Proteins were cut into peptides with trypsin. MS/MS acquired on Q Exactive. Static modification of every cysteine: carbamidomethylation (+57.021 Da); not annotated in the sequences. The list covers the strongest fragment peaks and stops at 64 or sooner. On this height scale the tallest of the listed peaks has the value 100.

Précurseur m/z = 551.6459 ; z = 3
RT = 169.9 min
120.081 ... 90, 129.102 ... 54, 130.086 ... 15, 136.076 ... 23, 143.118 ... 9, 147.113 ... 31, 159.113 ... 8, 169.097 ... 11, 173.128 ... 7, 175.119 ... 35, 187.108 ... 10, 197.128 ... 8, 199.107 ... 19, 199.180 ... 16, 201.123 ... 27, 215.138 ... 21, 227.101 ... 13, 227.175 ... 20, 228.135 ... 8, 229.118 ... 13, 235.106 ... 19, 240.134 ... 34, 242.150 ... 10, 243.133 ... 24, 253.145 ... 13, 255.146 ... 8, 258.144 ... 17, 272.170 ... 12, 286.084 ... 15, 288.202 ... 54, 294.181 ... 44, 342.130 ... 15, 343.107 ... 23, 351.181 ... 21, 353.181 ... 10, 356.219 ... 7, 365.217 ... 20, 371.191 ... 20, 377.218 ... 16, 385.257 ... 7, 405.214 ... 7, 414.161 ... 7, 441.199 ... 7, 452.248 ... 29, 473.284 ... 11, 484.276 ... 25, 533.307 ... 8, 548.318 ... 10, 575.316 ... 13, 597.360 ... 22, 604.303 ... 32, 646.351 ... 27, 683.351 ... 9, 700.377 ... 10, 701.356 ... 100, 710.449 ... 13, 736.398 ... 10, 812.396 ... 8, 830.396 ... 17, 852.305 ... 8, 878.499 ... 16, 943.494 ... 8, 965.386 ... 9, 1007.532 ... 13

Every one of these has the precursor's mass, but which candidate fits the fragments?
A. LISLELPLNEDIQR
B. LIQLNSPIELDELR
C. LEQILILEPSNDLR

Option: C; peptide: LEQILILEPSNDLR.

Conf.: 99%
Labelled peaks: 175.119 [y1], 215.138 [a2], 243.133 [b2], 288.202 [y2], 351.181 [y6(2+)], 353.181 [b3-H2O], 356.219 [int(ILE)], 371.191 [b3], 414.161 [int(PSND)], 484.276 [b4], 597.360 [b5], 604.303 [y5], 683.351 [y6-H2O], 701.356 [y6], 710.449 [b6], 812.396 [y7-H2O], 830.396 [y7]